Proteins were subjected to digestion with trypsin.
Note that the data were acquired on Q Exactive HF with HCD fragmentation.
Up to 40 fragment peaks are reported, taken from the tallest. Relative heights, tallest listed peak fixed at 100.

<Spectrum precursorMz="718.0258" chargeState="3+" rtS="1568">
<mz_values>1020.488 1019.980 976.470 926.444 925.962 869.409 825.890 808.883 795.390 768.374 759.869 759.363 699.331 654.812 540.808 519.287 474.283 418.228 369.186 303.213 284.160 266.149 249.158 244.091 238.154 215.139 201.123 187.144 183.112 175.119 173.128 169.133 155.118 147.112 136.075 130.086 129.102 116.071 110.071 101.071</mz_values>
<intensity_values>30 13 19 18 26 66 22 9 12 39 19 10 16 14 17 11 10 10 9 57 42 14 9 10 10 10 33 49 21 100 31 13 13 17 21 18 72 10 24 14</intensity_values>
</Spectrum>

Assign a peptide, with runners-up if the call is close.
- LSTLSDQVNQRDFESEKR: 0.99

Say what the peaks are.
* 175.119 = y1 +R
* 303.213 = y2 +K
* 519.287 = y4 +SE
* 795.390 = y6 +FE
* 654.812 = y10^2
* 768.374 = y12^2 +QV
* 825.890 = y13^2 +D
* 869.409 = y14^2 +S
* 925.962 = y15^2 +L
* 976.470 = y16^2 +T
* 1019.980 = y17^2 +S
* 201.123 = b2 +LS
* 759.363 = y12-H2O^2
* 759.869 = y12-NH3^2
* 183.112 = b2-H2O
* 284.160 = b3-H2O
* 808.883 = b14-NH3^2
* 173.128 = a2
* 187.144 = int(TL-CO)
* 215.139 = int(TL)
* 244.091 = int(DQ)
* 101.071 = Imm-Q
* 1020.488 = y17^2 13C

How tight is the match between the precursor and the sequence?
Error 0.0 ppm vs. calculated m/z 718.0258.

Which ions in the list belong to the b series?
b2.

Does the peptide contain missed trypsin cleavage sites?
Missed after R11 and K17; count 2.